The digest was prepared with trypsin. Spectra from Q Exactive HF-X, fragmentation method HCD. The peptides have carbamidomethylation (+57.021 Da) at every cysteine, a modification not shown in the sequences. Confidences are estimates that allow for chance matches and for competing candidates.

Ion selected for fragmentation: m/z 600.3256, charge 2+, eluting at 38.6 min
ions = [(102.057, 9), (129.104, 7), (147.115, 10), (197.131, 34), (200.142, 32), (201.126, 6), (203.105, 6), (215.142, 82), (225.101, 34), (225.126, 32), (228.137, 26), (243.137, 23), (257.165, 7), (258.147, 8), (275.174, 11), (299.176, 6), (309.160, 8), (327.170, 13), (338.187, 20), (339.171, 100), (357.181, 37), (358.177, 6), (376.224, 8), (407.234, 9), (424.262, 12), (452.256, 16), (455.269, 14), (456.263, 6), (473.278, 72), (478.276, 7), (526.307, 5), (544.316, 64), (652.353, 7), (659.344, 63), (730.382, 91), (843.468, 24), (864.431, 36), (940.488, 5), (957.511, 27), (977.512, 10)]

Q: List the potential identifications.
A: ELNLADAPTQK
Confidence: 99%

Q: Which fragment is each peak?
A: 147.115 y(1); 275.174 y(2); 376.224 y(3); 473.278 y(4); 544.316 y(5); 659.344 y(6); 730.382 y(7); 843.468 y(8); 957.511 y(9); 243.137 b(2); 357.181 b(3); 129.104 y(1)-18; 257.165 y(2)-18; 258.147 y(2)-17; 455.269 y(4)-18; 526.307 y(5)-18; 940.488 y(9)-17; 225.126 b(2)-18; 339.171 b(3)-18; 452.256 b(4)-18; 102.057 a(1); 215.142 a(2); 200.142 internal LN-28; 228.137 internal LN; 299.176 internal NLA; 309.160 internal PTQ-18; 327.170 internal PTQ

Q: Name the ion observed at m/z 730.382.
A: At m/z 730.382 the ion is y(7), which denotes the last 7 residues (ADAPTQK), charge 1+.

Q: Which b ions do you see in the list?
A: b2 and b3.

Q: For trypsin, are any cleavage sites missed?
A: None present.

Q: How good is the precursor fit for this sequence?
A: The expected m/z is 600.3170, making the error +14.4 ppm.